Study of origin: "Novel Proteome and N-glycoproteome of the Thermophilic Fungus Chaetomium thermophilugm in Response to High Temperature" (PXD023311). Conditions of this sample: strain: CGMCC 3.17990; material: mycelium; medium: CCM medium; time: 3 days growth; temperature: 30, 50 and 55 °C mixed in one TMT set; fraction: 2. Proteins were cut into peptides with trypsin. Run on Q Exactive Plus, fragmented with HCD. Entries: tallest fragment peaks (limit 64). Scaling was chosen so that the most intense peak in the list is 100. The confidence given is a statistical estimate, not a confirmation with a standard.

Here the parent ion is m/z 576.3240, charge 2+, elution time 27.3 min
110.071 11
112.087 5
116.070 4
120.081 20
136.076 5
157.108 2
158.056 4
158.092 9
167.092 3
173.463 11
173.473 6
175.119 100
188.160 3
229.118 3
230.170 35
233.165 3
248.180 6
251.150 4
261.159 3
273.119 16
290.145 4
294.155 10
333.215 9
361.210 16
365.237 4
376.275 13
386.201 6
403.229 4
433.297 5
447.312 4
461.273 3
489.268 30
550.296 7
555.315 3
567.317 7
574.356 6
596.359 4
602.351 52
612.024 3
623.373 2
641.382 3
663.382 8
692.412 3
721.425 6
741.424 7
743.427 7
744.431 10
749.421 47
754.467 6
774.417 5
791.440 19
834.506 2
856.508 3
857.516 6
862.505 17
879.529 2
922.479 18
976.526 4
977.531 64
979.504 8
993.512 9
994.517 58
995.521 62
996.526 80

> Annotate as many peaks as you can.
175.119 y1+ | 290.145 y2+ | 403.229 y3+ | 550.296 y4+ | 663.382 y5+ | 791.440 y6+ | 361.210 b1+ | 489.268 b2+ | 602.351 b3+ | 749.421 b4+ | 862.505 b5+ | 977.531 b6+ | 157.108 y1-H2O+ | 158.092 y1-NH3+ | 273.119 y2-NH3+ | 386.201 y3-NH3+ | 774.417 y6-NH3+ | 333.215 a1+ | 461.273 a2+ | 574.356 a3+ | 721.425 a4+ | 834.506 a5+ | 567.317 parent-H2O++ | 229.118 int. LD | 233.165 int. LF-CO | 261.159 int. LF | 112.087 Imm-R-NH3 | 120.081 Imm-F | 230.170 intact tag

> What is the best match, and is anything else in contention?
#1 [+229.1629]-MQLFLDR (confident, 99%)